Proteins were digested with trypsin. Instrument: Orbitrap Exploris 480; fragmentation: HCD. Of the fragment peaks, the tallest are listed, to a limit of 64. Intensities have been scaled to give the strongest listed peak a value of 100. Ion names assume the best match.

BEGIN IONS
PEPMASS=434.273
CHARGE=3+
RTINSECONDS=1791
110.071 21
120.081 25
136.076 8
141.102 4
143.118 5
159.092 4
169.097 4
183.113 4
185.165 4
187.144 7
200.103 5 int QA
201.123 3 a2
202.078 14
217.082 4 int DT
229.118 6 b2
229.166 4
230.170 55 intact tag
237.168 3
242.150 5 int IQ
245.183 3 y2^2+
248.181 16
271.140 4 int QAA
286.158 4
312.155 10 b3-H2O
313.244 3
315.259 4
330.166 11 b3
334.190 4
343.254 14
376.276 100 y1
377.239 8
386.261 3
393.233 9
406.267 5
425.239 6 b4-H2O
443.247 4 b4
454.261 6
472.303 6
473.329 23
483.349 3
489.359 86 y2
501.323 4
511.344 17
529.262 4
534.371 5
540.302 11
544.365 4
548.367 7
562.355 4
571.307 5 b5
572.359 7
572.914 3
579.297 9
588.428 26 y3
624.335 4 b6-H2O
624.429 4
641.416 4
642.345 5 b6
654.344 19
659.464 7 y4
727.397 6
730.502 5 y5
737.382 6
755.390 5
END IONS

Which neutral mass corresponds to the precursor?
Take the m/z, subtract 1.00728, multiply what remains by 3, and you get 1299.797 Da.

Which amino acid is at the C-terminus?
Lysine [K].

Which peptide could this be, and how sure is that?
LDTIQAAVLK[+229.1629] (confidence 0.99)

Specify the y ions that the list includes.
y1, y2, y3, y4 and y5.